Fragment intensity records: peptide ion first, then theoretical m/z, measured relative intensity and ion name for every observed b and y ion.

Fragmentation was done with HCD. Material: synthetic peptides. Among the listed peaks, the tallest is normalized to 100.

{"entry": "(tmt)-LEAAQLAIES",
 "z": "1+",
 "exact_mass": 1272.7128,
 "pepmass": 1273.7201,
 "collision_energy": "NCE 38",
 "moz": [343.254, 472.297, 543.334, 614.371, 742.430, 855.514, 926.551],
 "i": [37, 91, 74, 78, 100, 31, 17],
 "ann": ["b1", "b2", "b3", "b4", "b5", "b6", "b7"]}

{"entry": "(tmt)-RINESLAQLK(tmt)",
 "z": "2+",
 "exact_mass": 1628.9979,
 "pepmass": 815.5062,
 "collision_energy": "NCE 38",
 "moz": [376.276, 386.271, 489.360, 499.355, 507.301, 571.330, 613.398, 617.418, 688.456, 742.441, 801.540, 829.473, 888.572, 942.557, 1013.594, 1017.614, 1131.657, 1141.653, 1244.741, 1254.737],
 "i": [100, 30, 30, 5, 4, 10, 6, 17, 19, 23, 10, 5, 18, 4, 12, 5, 8, 16, 11, 13],
 "ann": ["y1", "b1", "y2", "b2", "b7^2", "b8^2", "b3", "y3", "y4", "b4", "y5", "b5", "y6", "b6", "b7", "y7", "y8", "b8", "y9", "b9"]}

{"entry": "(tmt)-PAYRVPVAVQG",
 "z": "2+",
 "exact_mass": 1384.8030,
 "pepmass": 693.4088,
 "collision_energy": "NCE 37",
 "moz": [204.098, 398.260, 408.750, 457.276, 506.811, 542.329, 561.323, 591.863, 655.893, 717.424, 816.493, 825.494, 988.557, 1012.614, 1059.595, 1083.651, 1182.720],
 "i": [36, 21, 9, 10, 39, 100, 10, 46, 63, 10, 9, 8, 19, 18, 24, 63, 36],
 "ann": ["y2", "b2", "b5^2", "b6^2", "b7^2", "b8^2", "b3", "b9^2", "b10^2", "b4", "b5", "y8", "y9", "b7", "y10", "b8", "b9"]}

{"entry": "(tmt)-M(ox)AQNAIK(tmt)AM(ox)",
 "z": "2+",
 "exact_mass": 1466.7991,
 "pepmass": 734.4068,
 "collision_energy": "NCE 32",
 "moz": [166.053, 377.206, 448.243, 576.301, 594.348, 616.365, 651.884, 690.344, 707.432, 761.381, 778.469, 874.465, 892.512, 1020.571, 1091.608],
 "i": [11, 47, 23, 21, 43, 77, 100, 23, 25, 25, 22, 35, 23, 18, 35],
 "ann": ["y1", "b1", "b2", "b3", "y3", "b7^2", "b8^2", "b4", "y4", "b5", "y5", "b6", "y6", "y7", "y8"]}

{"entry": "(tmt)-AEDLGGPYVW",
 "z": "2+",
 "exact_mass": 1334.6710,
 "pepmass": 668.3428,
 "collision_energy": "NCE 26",
 "moz": [205.097, 304.166, 430.250, 545.277, 564.282, 658.361, 715.382, 772.404, 1032.520, 1131.588],
 "i": [14, 9, 2, 4, 2, 8, 13, 100, 76, 26],
 "ann": ["y1", "y2", "b2", "b3", "y4", "b4", "b5", "b6", "b8", "b9"]}

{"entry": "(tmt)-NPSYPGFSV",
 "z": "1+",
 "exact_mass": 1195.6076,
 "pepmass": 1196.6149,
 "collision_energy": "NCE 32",
 "moz": [205.118, 344.213, 352.187, 441.266, 506.261, 528.298, 669.324, 691.361, 788.414, 845.435, 853.409, 992.504, 1079.536],
 "i": [2, 94, 3, 12, 54, 84, 12, 100, 2, 9, 13, 12, 7],
 "ann": ["y2", "b1", "y3", "b2", "y5", "b3", "y6", "b4", "b5", "b6", "y8", "b7", "b8"]}

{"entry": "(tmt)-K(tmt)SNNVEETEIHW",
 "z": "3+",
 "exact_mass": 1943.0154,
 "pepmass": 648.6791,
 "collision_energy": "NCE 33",
 "moz": [205.097, 294.218, 337.734, 342.156, 394.755, 451.777, 455.240, 501.311, 565.832, 587.428, 630.353, 680.877, 745.399, 801.941],
 "i": [3, 1, 1, 39, 2, 9, 4, 11, 18, 1, 27, 27, 100, 23],
 "ann": ["y1", "b1^2", "b2^2", "y2", "b3^2", "b4^2", "y3", "b5^2", "b6^2", "b1", "b7^2", "b8^2", "b9^2", "b10^2"]}

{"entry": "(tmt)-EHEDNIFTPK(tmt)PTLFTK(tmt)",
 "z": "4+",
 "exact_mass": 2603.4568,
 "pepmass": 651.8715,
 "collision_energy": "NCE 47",
 "moz": [248.639, 313.161, 359.213, 370.674, 376.276, 427.696, 477.323, 484.238, 496.272, 624.392, 625.314, 646.921, 695.447, 737.476, 740.341, 745.971, 838.524, 854.384, 935.576, 967.468],
 "i": [32, 28, 46, 100, 25, 60, 26, 4, 51, 16, 7, 3, 10, 6, 19, 2, 3, 22, 17, 2],
 "ann": ["b2^2", "b3^2", "b1", "b4^2", "y1", "b5^2", "y2", "b6^2", "b2", "y3", "b3", "y7^2", "y8^2", "y4", "b4", "y9^2", "y5", "b5", "y6", "b6"]}

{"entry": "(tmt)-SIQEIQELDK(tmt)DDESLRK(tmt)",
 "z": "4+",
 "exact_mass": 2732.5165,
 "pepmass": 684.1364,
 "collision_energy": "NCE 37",
 "moz": [266.692, 317.202, 323.234, 366.750, 376.276, 430.286, 431.271, 483.621, 488.785, 521.963, 546.298, 558.345, 559.658, 602.672, 645.358, 683.053, 687.387, 724.927, 726.067, 732.493, 768.753, 782.441, 786.757, 800.472, 806.448, 821.974, 838.983, 861.536, 879.488, 903.504, 928.530, 937.001, 967.533, 976.562, 1001.523, 1024.075, 1057.573, 1088.597, 1152.626, 1170.657, 1285.684],
 "i": [1, 17, 2, 31, 25, 21, 100, 39, 51, 2, 7, 25, 13, 4, 8, 13, 63, 17, 4, 1, 8, 10, 3, 22, 10, 3, 12, 5, 26, 15, 12, 42, 11, 5, 10, 6, 9, 4, 2, 2, 12],
 "ann": ["y2^2", "b1", "y3^2", "y4^2", "y1", "b2", "y5^2", "y8^3", "y6^2", "y9^3", "y7^2", "b3", "y10^3", "y11^3", "y12^3", "y13^3", "b4", "y8^2", "y14^3", "y4", "y15^3", "y9^2", "b16^3", "b5", "y16^3", "b10^2", "y10^2", "y5", "b11^2", "y11^2", "b6", "b12^2", "y12^2", "y6", "b13^2", "y13^2", "b7", "y14^2", "y15^2", "b8", "b9"]}

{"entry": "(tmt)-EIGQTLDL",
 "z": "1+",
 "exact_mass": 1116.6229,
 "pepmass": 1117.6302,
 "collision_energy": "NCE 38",
 "moz": [247.129, 359.213, 472.297, 529.318, 657.377, 758.425, 871.509, 986.536],
 "i": [2, 100, 29, 28, 35, 18, 4, 12],
 "ann": ["y2", "b1", "b2", "b3", "b4", "b5", "b6", "b7"]}

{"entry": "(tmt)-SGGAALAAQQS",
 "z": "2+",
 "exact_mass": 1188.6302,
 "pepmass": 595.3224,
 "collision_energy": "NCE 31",
 "moz": [106.050, 234.108, 317.202, 362.167, 433.204, 502.282, 573.319, 686.403, 757.441, 828.478, 956.536],
 "i": [2, 33, 3, 7, 2, 10, 70, 87, 100, 75, 47],
 "ann": ["y1", "y2", "b1", "y3", "y4", "b4", "b5", "b6", "b7", "b8", "b9"]}